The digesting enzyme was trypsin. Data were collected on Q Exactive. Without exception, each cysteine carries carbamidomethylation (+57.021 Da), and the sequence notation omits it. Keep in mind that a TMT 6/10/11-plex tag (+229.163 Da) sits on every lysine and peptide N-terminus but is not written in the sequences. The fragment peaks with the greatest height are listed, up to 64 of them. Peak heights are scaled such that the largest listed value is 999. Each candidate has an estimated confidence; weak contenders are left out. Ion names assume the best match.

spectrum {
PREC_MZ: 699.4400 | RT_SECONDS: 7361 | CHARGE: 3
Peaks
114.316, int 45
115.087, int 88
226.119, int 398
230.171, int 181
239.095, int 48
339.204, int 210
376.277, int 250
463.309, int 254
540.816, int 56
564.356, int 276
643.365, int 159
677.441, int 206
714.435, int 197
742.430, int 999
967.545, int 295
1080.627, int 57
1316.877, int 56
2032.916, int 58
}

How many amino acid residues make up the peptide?
Number of residues: 15.

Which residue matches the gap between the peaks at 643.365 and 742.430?
The spacing of 99.065 matches valine (V), whose residue mass is 99.068.

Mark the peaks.
y1 +K at 376.277 | y2 +S at 463.309 | y3 +T at 564.356 | y4 +L at 677.441 | b4 at 643.365 | b5 +V at 742.430 | b7 +PQ at 967.545 | b8 +L at 1080.627 | a5 at 714.435 | internal-PQ at 226.119 | internal-PQL at 339.204 | tag ion at 230.171

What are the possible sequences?
IQDGVPQLLLLLTSK, 0.99

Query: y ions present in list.
y1, y2, y3 and y4.

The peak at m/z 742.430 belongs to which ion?
At m/z 742.430 the ion is b5, which denotes the first 5 residues (IQDGV), charge 1+.

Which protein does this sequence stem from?
Uncharacterized protein col6a3 isoform X1 (col6a3, A0AC58GGD6), residues 331 to 345.